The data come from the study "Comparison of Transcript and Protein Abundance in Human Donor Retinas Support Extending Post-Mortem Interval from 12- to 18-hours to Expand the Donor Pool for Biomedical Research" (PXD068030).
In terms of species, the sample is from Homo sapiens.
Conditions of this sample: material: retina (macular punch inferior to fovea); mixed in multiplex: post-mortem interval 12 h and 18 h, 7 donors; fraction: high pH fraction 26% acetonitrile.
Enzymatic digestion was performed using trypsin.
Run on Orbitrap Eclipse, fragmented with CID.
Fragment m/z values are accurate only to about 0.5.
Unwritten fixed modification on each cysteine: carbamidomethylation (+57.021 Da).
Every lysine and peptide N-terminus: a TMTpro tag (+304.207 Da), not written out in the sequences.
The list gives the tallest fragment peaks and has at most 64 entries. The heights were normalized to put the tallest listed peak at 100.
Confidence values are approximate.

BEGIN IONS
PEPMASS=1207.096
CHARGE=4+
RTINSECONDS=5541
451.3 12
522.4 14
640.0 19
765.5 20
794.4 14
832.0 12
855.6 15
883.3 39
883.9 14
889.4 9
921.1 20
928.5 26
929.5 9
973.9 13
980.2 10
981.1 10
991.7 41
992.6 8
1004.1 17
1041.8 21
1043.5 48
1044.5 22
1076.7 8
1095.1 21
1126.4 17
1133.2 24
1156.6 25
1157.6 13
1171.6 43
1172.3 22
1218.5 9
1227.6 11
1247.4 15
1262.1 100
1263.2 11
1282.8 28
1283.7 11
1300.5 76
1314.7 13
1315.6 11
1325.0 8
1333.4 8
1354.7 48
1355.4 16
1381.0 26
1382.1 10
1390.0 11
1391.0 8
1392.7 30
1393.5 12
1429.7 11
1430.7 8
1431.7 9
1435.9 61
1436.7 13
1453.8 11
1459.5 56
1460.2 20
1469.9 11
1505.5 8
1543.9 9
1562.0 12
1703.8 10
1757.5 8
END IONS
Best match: DDKPVN(+0.98)CHQYDGLVELATICALCNDSALDYNEAK, probability 80%; or DDKPVNCHQ(+0.98)YDGLVELATICALCNDSALDYNEAK, probability 5%
These differ only in where the modification sits.
Labelled peaks for the leading candidate:
- 451.3: y1
- 522.4: y2
- 640.0: b6²⁺
- 765.5: y4
- 855.6: b17³⁺
- 889.4: b18³⁺
- 928.5: y5
- 929.5: y5+i
- 991.7: b11²⁺
- 1004.1: b21³⁺
- 1041.8: b22³⁺
- 1043.5: y6
- 1044.5: y6+i
- 1076.7: b13²⁺
- 1095.1: b23³⁺
- 1133.2: b24³⁺
- 1156.6: y7
- 1157.6: y7+i
- 1171.6: b25³⁺
- 1227.6: y8
- 1247.4: b16²⁺
- 1282.8: b17²⁺
- 1314.7: y9
- 1315.6: y9+i
- 1333.4: b18²⁺
- 1354.7: b30³⁺
- 1390.0: b19²⁺
- 1429.7: y10
- 1430.7: y10+i
- 1459.5: b33³⁺
- 1469.9: b20²⁺
- 1505.5: b21²⁺
- 1543.9: y11
- 1562.0: y25²⁺ or b22²⁺
- 1703.8: y12